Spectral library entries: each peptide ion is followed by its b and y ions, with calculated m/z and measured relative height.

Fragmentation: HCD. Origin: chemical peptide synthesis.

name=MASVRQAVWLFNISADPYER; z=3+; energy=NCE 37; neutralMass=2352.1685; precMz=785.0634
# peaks
175.119  11 "y(1)" / 203.085  2 "b(2)" /
304.162  1 "y(2)" / 422.229  2 "b(8)^2" /
467.225  1 "y(3)" / 515.269  10 "b(9)^2" /
545.286  3 "b(5)" / 564.278  100 "y(4)" /
571.811  5 "b(10)^2" / 645.345  1 "b(11)^2" /
673.345  3 "b(6)" / 679.305  5 "y(5)" /
744.382  7 "b(7)" / 750.342  6 "y(6)" /
837.374  29 "y(7)" / 843.451  27 "b(8)" /
950.458  8 "y(8)" / 1029.530  22 "b(9)" /
1064.501  8 "y(9)" / 1142.614  12 "b(10)" /
1211.569  6 "y(10)" / 1289.682  3 "b(11)" /
1324.653  2 "y(11)" / 1403.725  4 "b(12)"
$$$$

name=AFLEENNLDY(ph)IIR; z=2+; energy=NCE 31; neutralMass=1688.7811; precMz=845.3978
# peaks
175.119  31 "y(1)" / 219.113  100 "b(2)" /
288.203  18 "y(2)" / 332.197  36 "b(3)" /
401.287  19 "y(3)" / 461.239  10 "b(4)" /
590.282  6 "b(5)" / 644.317  41 "y(4)" /
704.325  2 "b(6)" / 736.345  8 "y(11)^2" /
759.344  76 "y(5)" / 818.368  2 "b(7)" /
872.428  53 "y(6)" / 986.471  51 "y(7)" /
1100.514  77 "y(8)" / 1229.556  41 "y(9)" /
1358.599  33 "y(10)" / 1471.683  16 "y(11)"
$$$$

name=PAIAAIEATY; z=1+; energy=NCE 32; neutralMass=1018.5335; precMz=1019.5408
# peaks
169.097  44 "b(2)" / 182.081  2 "y(1)" /
282.181  48 "b(3)" / 283.129  4 "y(2)" /
353.218  48 "b(4)" / 424.255  100 "b(5)" /
537.340  22 "b(6)" / 666.382  16 "b(7)" /
737.419  8 "b(8)" / 838.467  3 "b(9)"
$$$$

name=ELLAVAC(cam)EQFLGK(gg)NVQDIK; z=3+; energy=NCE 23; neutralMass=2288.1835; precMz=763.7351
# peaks
147.113  3 "y(1)" / 243.134  23 "b(2)" /
260.197  6 "y(2)" / 356.218  11 "b(3)" /
375.224  3 "y(3)" / 427.255  10 "b(4)" /
503.282  4 "y(4)" / 526.324  6 "b(5)" /
564.822  4 "y(9)^2" / 597.361  2 "b(6)" /
602.351  1 "y(5)" / 638.356  3 "y(10)^2" /
702.386  2 "y(11)^2" / 716.394  5 "y(6)" /
757.391  11 "b(7)" / 766.907  4 "y(12)^2" /
846.922  25 "y(13)^2" / 882.441  100 "y(14)^2" /
931.975  51 "y(15)^2" / 958.532  2 "y(7)" /
967.494  52 "y(16)^2" / 1015.553  10 "y(8)" /
1024.036  31 "y(17)^2" / 1080.578  1 "y(18)^2" /
1128.637  4 "y(9)" / 1161.561  1 "b(10)" /
1275.706  2 "y(10)"
$$$$

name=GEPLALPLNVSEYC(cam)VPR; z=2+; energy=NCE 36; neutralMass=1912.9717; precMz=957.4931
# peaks
175.119  2 "y(1)" / 187.071  4 "b(2)" /
272.172  10 "y(2)" / 284.124  7 "b(3)" /
371.240  1 "y(3)" / 397.208  3 "b(4)" /
468.245  13 "b(5)" / 531.271  2 "y(4)" /
581.329  4 "b(6)" / 694.334  11 "y(5)" /
823.377  2 "y(6)" / 910.409  14 "y(7)" /
1009.477  7 "y(8)" / 1123.520  11 "y(9)" /
1236.604  6 "y(10)" / 1333.657  100 "y(11)" /
1446.741  15 "y(12)" / 1517.778  10 "y(13)"
$$$$

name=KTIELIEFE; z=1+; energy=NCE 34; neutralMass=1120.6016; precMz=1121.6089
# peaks
148.060  5 "y(1)" / 230.150  11 "b(2)" /
295.129  10 "y(2)" / 343.234  20 "b(3)" /
424.171  3 "y(3)" / 472.277  40 "b(4)" /
537.255  2 "y(4)" / 585.361  100 "b(5)" /
698.445  64 "b(6)" / 827.487  40 "b(7)" /
974.556  20 "b(8)"
$$$$